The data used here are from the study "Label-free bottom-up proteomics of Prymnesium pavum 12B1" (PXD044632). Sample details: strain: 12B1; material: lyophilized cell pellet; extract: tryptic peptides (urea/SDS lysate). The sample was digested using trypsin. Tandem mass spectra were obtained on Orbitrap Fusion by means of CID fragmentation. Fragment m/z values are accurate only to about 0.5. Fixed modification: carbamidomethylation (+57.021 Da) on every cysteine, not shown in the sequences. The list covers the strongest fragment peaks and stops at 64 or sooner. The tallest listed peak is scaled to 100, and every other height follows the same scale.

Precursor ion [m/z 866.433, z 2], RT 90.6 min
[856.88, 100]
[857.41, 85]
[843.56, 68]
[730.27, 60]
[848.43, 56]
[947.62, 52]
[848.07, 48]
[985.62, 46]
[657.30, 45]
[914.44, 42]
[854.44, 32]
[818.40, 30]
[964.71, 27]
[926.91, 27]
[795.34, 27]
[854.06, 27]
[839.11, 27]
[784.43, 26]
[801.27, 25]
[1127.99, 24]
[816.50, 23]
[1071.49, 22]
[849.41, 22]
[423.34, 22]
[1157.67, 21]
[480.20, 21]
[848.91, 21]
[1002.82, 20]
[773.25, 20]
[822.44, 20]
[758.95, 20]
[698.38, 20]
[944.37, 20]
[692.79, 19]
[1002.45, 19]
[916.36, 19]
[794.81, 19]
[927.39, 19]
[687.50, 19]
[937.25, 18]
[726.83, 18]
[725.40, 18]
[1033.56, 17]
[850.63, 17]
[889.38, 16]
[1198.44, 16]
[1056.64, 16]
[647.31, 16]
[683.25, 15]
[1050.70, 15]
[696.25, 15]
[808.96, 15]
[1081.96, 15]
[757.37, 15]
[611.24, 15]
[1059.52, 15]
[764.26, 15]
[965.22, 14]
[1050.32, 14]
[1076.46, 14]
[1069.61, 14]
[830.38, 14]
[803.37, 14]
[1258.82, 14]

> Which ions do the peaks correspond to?
y3: 423.34
y4: 480.20
y13++: 687.50
y6 or b7-NH3: 730.27
b8: 818.40
y7: 843.56
p-H2O++: 857.41
b9: 889.38
y8: 914.44
y9: 985.62
b10: 1002.45
y10: 1056.64
b11-H2O: 1071.49
y11: 1157.67
y12: 1258.82

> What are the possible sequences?
LMNDTTAAALSYGIYK (prob. 0.99)

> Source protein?
Heat shock protein 70 (AB1Y20_014530, A0AB34IAS9), residues 171 to 186.

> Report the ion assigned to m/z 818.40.
m/z 818.40 represents b8, namely the first 8 residues (LMNDTTAA), charge 1+.

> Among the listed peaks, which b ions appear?
b8, b9 and b10.